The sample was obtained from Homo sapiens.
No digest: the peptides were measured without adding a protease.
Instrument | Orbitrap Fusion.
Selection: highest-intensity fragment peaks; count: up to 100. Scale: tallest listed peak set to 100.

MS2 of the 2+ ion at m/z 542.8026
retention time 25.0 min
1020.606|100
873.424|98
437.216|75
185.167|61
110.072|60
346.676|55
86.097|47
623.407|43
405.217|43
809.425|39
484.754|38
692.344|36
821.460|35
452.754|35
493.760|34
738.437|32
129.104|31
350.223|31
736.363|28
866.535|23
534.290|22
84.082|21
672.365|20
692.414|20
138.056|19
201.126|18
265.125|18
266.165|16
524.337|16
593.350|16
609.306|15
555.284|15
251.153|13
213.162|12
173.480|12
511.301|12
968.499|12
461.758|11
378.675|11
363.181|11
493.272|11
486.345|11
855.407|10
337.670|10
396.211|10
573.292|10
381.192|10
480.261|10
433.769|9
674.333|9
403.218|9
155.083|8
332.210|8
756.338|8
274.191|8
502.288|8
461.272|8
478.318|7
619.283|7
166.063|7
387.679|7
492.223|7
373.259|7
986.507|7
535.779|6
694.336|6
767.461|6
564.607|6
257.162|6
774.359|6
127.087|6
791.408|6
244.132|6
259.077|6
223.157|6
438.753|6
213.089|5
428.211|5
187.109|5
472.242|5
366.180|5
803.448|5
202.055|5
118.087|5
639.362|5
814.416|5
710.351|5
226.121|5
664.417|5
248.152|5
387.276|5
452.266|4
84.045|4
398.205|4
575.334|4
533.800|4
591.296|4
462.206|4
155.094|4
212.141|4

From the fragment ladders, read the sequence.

With a charge of 2+, the precursor at m/z 542.8026 amounts to 1083.591 Da as a neutral molecule.

y series (read from the C-terminus; start 19.018, water plus a proton):
y1 118.087: +99.069 = V
y2 274.191: +156.104 = R
y3 373.259: +99.068 = V
y4 486.345: +113.086 = L/I
y5 623.407: +137.062 = H
y6 738.437: +115.030 = D
y7 866.535: +128.098 = K
Subtract the last y ion from the whole peptide (MH+): 218.06 = a gap (could be A + M(+15.99), or M + S, in either order)

These singly charged ions give only part of the sequence: {218.06}KDHLVRV. L stands for leucine or isoleucine, which have the same mass.

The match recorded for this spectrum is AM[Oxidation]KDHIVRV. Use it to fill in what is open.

- AM[Oxidation]: calculated 218.073, observed 218.06
Peptide mass: 1083.586 Da (calculated).

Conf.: confident, 99%
Identified fragments: 118.087 y1, 274.191 y2, 373.259 y3, 486.345 y4, 623.407 y5, 738.437 y6, 866.535 y7, 433.769 y7^2, 462.206 b4, 257.162 y2-NH3, 155.083 b2-CH4SO, 398.205 b4-CH4SO, 694.336 b6-H2O, 533.800 precursor-H2O^2, 534.290 precursor-NH3^2, 84.082 Imm-K-NH3, 86.097 Imm-L/I, 110.072 Imm-H
Probable co-eluting peptide: VIHKDVEM[Oxidation]V, charge 2, m/z 543.29; its peaks: 213.162 b2, 265.125 y2, 350.223 b3, 478.318 b4, 593.350 b5, 692.414 b6, 736.363 y6, 821.460 b7, 873.424 y7, 968.499 b8, 986.507 y8